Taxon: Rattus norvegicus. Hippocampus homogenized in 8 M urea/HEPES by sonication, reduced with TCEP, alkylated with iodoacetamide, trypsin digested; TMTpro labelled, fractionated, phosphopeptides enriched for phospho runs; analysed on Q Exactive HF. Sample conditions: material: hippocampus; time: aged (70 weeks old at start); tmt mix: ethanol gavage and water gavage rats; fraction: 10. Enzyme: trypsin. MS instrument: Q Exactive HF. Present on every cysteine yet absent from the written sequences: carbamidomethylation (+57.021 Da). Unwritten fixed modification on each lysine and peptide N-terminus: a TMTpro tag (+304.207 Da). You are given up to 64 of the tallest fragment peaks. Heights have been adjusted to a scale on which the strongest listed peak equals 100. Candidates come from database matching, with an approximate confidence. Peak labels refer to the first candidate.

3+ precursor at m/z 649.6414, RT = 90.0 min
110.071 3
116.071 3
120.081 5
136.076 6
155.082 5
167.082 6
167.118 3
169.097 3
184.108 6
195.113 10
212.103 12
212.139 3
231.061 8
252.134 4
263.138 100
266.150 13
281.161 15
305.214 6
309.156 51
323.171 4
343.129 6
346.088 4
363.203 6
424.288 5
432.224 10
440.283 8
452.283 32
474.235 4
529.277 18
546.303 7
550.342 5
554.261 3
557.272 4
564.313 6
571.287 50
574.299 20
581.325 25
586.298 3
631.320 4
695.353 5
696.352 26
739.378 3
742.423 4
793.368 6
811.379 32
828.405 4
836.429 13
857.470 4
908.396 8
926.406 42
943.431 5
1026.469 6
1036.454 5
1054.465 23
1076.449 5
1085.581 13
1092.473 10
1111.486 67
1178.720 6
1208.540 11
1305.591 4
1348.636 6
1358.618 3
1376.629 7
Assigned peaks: {"263.138": "y(2)", "474.235": "y(4)", "571.287": "y(5)", "739.378": "y(7)", "836.429": "y(8)", "452.283": "b(1)", "581.325": "b(2)", "696.352": "b(3)", "811.379": "b(4)", "926.406": "b(5)", "1054.465": "b(6)", "1111.486": "b(7)", "1208.540": "b(8)", "1305.591": "b(9)", "1376.629": "b(10)", "554.261": "y(5)-NH3", "793.368": "b(4)-H2O", "908.396": "b(5)-H2O", "1036.454": "b(6)-H2O", "1358.618": "b(10)-H2O", "424.288": "a(1)", "1026.469": "a(6)", "1348.636": "a(10)", "155.082": "internal-GP", "167.118": "internal-PP-CO", "169.097": "internal-PA", "184.108": "internal-PN-CO", "195.113": "internal-PP", "212.103": "internal-PN", "231.061": "internal-DD", "252.134": "internal-GPP", "266.150": "internal-PPA", "309.156": "internal-PPN", "323.171": "internal-GPPA", "346.088": "internal-DDD", "363.203": "internal-PPAP", "574.299": "internal-PPAPPN", "120.081": "imm(F)", "305.214": "whole tag"}
Proposed peptides:
  FEDDDQGPPAPPNPF (99%)
Modifications: only the fixed ones
Formula: C82[13C]7H124N18[15N]2O29
Intensity explained: 80%
Backbone bonds with an ion: 12 of 14
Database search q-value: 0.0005
Observed mass: 1945.902 Da
Order not fixed by the main ion series: P12-N13, P14-F15